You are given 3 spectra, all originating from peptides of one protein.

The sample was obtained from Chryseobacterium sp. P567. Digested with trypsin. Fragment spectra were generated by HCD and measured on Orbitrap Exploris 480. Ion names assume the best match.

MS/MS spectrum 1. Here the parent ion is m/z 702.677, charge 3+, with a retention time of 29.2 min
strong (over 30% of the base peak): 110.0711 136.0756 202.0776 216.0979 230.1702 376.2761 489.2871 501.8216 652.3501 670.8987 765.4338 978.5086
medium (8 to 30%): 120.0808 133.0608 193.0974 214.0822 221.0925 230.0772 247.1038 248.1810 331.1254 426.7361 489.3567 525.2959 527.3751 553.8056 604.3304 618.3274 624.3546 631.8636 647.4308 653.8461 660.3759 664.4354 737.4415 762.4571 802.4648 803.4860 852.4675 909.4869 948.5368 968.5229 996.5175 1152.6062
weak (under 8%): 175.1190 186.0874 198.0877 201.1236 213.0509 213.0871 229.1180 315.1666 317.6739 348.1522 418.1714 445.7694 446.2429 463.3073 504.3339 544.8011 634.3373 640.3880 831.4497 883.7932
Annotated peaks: 133.0608 y_1 +N, 247.1038 y_2 +N, 348.1522 y_3 +T, 489.2871 b_3 +(tmt)-GTT, 652.3501 b_4 +Y, 765.4338 b_5 +L, 852.4675 b_6 +S, 909.4869 b_7 +G, 996.5175 b_8 +S, 1152.6062 b_10 +VG, 230.0772 y_2-NH3, 331.1254 y_3-NH3, 634.3373 b_4-H2O, 978.5086 b_8-H2O, 624.3546 a_4, 737.4415 a_5, 968.5229 a_8, 315.1666 internal-SQV, 136.0756 imm(Y), 230.1702 tag ion
Shortlist:
* (tmt)-GTTYLSGSVGYSQVETNN [0.99]

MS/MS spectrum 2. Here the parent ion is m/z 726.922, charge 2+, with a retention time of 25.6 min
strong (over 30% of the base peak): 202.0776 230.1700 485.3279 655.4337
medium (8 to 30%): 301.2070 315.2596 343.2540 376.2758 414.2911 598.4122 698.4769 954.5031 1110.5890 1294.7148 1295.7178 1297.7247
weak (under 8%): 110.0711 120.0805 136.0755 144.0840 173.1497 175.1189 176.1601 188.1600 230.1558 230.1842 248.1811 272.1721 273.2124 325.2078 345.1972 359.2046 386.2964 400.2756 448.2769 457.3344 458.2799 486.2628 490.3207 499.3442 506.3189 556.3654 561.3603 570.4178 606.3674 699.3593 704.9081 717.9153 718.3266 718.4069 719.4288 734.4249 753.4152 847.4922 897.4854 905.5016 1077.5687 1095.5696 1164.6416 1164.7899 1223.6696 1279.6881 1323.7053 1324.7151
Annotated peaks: 376.2758 y_1 +K(tmt), 606.3674 y_3 +TE, 734.4249 y_4 +Q, 897.4854 y_5 +Y, 954.5031 y_6 +G, 1110.5890 y_8 +GV, 343.2540 b_1 +(tmt)-L, 400.2756 b_2 +G, 499.3442 b_3 +V, 556.3654 b_4 +G, 719.4288 b_5 +Y, 847.4922 b_6 +Q, 1077.5687 b_8 +TE, 359.2046 y_4-NH3(2+), 315.2596 a_1, 717.9153 parent-H2O(2+), 718.4069 parent-NH3(2+), 136.0755 imm(Y), 230.1700 tag ion
Shortlist:
* (tmt)-LGVGYQTEK(tmt) [0.90]

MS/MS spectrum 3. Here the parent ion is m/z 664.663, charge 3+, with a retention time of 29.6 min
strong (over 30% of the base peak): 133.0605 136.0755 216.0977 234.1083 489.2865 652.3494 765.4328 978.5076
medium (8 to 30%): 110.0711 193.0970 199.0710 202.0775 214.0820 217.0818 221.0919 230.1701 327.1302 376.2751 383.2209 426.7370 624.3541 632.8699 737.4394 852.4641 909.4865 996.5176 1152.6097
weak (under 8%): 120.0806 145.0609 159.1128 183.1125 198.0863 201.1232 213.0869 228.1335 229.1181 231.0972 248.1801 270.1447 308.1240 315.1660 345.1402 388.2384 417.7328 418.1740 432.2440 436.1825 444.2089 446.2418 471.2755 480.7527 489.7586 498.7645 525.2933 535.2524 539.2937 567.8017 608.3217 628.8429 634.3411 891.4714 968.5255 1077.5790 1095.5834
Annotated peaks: 133.0605 y_1 +N, 234.1083 y_2 +T, 388.2384 b_2 +(tmt)-GT, 489.2865 b_3 +T, 652.3494 b_4 +Y, 765.4328 b_5 +L, 852.4641 b_6 +S, 909.4865 b_7 +G, 996.5176 b_8 +S, 1095.5834 b_9 +V, 1152.6097 b_10 +G, 216.0977 y_2-H2O, 217.0818 y_2-NH3, 345.1402 y_3-H2O, 444.2089 y_4-H2O, 471.2755 b_3-H2O, 634.3411 b_4-H2O, 891.4714 b_7-H2O, 978.5076 b_8-H2O, 1077.5790 b_9-H2O, 624.3541 a_4, 737.4394 a_5, 968.5255 a_8, 145.0609 internal-SG, 183.1125 internal-LS-H2O, 193.0970 internal-GY-CO, 201.1232 internal-LS, 213.0869 internal-ET-H2O, 221.0919 internal-GY, 228.1335 internal-QV, 229.1181 internal-VE, 231.0972 internal-ET, 308.1240 internal-GYS, 315.1660 internal-SQV, 436.1825 internal-GYSQ, 136.0755 imm(Y), 230.1701 tag ion
Shortlist:
* (tmt)-GTTYLSGSVGYSQVETN [0.99]

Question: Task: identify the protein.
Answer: Porin family protein (EU348_02495, A0A411DI92, Chryseobacterium indologenes).

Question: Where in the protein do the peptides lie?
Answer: GTTYLSGSVGYSQVETN (23-39), GTTYLSGSVGYSQVETNN (23-40), LGVGYQTEK (66-74).

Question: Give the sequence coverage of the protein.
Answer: The sequence coverage is 27 of 218 residues, equal to 12%.